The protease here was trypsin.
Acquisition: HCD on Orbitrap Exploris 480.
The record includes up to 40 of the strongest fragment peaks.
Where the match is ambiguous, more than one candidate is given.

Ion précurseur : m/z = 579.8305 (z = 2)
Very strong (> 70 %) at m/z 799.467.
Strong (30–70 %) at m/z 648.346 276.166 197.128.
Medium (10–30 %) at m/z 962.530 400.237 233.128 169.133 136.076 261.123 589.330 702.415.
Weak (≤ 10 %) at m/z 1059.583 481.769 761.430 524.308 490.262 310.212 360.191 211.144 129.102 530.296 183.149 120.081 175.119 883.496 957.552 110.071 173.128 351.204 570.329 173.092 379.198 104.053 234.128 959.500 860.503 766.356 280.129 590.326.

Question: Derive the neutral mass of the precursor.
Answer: Taking the proton mass 1.00728 off the m/z and then multiplying by 2 gives 1157.646 Da.

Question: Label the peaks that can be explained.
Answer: y1 +R at 175.12 | y2 +T at 276.17 | y4 +VD at 490.26 | y5 +V at 589.33 | y6 +L at 702.42 | y7 +P at 799.47 | y7++ at 400.24 | y8 +Y at 962.53 | y8++ at 481.77 | y9 +P at 1059.58 | y9++ at 530.30 | b2 +VP at 197.13 | b3 +Y at 360.19 | b5 +PL at 570.33 | b8 +VVD at 883.50 | a2 at 169.13 | int(PL-CO) at 183.15 | int(PL) at 211.14 | int(PY-CO) at 233.13 | int(PY) at 261.12 | int(PLV) at 310.21 | int(PLVVD) at 524.31 | Imm-Y at 136.08

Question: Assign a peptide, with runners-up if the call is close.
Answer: VPYPLVVDTR [confident]
Likely co-fragmented peptide: EAPVIPFGTAR, charge 2, m/z 579.32; its peaks: y6 at 648.35 | y7 at 761.43 | y8 at 860.50 | y9 at 957.55